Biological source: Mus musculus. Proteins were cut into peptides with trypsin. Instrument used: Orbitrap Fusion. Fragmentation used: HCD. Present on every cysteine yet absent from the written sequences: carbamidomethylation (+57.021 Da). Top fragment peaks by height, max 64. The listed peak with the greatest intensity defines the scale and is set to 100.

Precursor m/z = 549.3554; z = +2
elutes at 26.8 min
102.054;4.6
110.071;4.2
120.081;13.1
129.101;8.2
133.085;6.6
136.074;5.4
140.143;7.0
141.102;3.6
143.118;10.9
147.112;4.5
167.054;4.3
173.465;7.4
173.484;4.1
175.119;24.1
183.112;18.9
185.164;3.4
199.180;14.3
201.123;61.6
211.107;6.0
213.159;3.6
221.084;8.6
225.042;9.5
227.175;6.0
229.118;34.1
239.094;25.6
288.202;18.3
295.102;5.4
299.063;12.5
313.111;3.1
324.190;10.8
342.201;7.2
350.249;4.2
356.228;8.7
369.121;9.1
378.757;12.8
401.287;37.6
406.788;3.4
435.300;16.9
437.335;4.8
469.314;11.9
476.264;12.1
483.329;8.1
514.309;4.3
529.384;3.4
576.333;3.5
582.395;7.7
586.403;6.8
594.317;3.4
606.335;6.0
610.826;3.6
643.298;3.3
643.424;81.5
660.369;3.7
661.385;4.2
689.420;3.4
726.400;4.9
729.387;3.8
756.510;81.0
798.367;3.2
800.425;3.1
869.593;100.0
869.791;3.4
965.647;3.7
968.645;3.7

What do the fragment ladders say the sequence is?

Precursor m/z 549.3554 at 2+ works out to 1096.696 Da neutral mass.

y series, C-terminal end first, starting from the mass of water plus a proton (19.018):
y1 175.119: +156.101 = R
y2 288.202: +113.083 = L/I
y3 401.287: +113.085 = L/I
y 643.424: +242.137 = a gap consistent with E + L/I, or K + N
y 756.510: +113.086 = L/I
y 869.593: +113.083 = L/I
Taking the last y ion from MH+ leaves 228.11 = a gap consistent with D + L/I, or E + V, or M + P

The b ions, taken from the N-terminus, build up from a proton (1.007):
b2 229.118: +228.111 = a gap consistent with D + L/I, or E + V, or M + P
b3 342.201: +113.083 = L/I

Together the steps give <gap 228.111>LL<gap 242.137>LLR, with each open stretch written as its mass. Each L may be isoleucine.

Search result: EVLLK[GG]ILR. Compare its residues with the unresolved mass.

228.111 = EV (calculated 228.111)
242.137 = K[GG] (calculated 242.138)
The peptide's calculated mass is 1096.697 Da.

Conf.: 99%
Assignments: 175.119: y_1 +R; 288.202: y_2 +L; 401.287: y_3 +I; 643.424: y_4 +K[GG]; 756.510: y_5 +L; 378.757: y_5^2; 869.593: y_6 +L; 435.300: y_6^2; 229.118: b_2 +EV; 342.201: b_3 +L; 211.107: b_2-H2O; 324.190: b_3-H2O; 102.054: a_1; 201.123: a_2; 185.164: int(VL-CO); 199.180: int(LL-CO); 213.159: int(VL); 227.175: int(LL); 356.228: int(LK[GG]); 469.314: int(LLK[GG]); 582.395: int(LLK[GG]I)